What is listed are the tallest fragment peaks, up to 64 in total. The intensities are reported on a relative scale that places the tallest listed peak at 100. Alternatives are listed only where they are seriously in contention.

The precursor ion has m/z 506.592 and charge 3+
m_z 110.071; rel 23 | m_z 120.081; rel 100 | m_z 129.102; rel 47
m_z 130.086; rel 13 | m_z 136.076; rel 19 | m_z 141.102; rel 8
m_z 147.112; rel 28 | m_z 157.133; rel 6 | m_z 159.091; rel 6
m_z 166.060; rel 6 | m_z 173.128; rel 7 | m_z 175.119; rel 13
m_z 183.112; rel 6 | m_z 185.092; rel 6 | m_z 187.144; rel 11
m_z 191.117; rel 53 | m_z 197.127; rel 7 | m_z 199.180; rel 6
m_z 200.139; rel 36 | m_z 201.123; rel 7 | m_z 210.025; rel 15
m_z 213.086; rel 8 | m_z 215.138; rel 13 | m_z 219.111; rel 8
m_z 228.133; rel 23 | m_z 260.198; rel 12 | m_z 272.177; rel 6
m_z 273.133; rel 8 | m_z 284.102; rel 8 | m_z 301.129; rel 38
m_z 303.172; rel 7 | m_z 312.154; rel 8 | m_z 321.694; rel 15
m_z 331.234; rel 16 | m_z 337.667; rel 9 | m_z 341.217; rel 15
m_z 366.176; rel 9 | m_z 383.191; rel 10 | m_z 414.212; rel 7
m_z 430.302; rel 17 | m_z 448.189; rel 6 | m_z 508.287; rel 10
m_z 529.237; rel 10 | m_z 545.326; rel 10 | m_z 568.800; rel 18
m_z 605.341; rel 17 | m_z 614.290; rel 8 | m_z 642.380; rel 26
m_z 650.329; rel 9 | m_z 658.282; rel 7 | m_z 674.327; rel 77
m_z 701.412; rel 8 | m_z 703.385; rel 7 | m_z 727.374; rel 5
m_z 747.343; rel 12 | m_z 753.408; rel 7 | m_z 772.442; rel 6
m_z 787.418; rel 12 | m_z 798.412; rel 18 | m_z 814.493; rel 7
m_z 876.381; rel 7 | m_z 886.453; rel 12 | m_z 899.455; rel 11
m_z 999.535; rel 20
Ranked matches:
* AFYHLDEPDVALK [0.99]
PTMs: none; Formula: C71H104N16O21; Theoretical neutral mass: 1516.7562 Da; Matched intensity: 58%; Bonds covered: 11 of 12; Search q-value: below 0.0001; Organism: Nasonia vitripennis; Residues the ladder does not order: A1-F2
Ion assignments: 147.11 is y1, 260.20 is y2, 331.23 is y3, 430.30 is y4, 545.33 is y5, 642.38 is y6, 321.69 is y6²⁺, 886.45 is y8, 999.54 is y9, 568.80 is y10²⁺, 650.33 is y11²⁺, 219.11 is b2, 747.34 is b6, 876.38 is b7, 129.10 is y1-H2O, 130.09 is y1-NH3, 753.41 is y7-H2O, 191.12 is a2, 185.09 is internal PD-CO, 213.09 is internal PD, 273.13 is internal YH-CO, 301.13 is internal YH, 312.15 is internal PDV, 366.18 is internal HLD, 383.19 is internal PDVA, 414.21 is internal YHL, 529.24 is internal YHLD, 110.07 is imm(H), 120.08 is imm(F), 136.08 is imm(Y)

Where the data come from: The origin of the sample is Nasonia vitripennis. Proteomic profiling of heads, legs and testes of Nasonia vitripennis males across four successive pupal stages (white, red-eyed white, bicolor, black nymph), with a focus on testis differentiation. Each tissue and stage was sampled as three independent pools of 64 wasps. The proteins underwent trypsin digestion. MS/MS acquired on Q Exactive HF.